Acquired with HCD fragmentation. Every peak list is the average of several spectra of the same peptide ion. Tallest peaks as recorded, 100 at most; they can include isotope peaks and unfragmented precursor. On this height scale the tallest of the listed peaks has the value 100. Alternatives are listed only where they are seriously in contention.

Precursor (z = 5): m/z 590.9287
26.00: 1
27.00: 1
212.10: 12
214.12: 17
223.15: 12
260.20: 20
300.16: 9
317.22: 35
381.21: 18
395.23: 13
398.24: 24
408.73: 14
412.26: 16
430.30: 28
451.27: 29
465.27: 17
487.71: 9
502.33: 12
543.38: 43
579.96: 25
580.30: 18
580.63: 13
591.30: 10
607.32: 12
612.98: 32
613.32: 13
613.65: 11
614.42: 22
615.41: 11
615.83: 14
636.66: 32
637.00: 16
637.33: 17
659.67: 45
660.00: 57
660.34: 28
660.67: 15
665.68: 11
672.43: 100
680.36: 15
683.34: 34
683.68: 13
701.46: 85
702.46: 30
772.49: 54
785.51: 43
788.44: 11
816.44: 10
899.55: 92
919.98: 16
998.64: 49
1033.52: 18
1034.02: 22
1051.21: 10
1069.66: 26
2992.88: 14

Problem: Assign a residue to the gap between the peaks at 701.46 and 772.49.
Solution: Taking the difference yields 71.03, in agreement with alanine (A), residue mass 71.04.

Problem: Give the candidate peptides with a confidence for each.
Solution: RMGKTEIIAETGAGQHGVASALASALLGLK (prob. 99%)

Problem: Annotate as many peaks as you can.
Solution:
260.20 y2
317.22 y3
408.73 b7^2
430.30 y4
465.27 b8^2
543.38 y5
579.96 b17^3
580.30 b17^3 M+1
580.63 b17^3 M+2
607.32 b11-NH3^2
612.98 b18^3
613.32 b18^3 M+1
613.65 b18^3 M+2
614.42 y6
615.83 b11^2
636.66 b19^3
637.00 b19^3 M+1
637.33 b19^3 M+2
665.68 b20^3
701.46 y7
702.46 y7 M+1
772.49 y8
788.44 y17-NH3^2
816.44 b7
1033.52 b21^2
1034.02 b21^2 M+1

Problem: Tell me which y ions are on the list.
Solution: y2, y3, y4, y5, y6, y7 and y8.

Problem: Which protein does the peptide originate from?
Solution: Tryptophan synthase beta chain (trpB, P0A879), residues 100 to 129.

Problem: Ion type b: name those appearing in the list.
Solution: b7, b8, b11, b17, b18, b19, b20 and b21.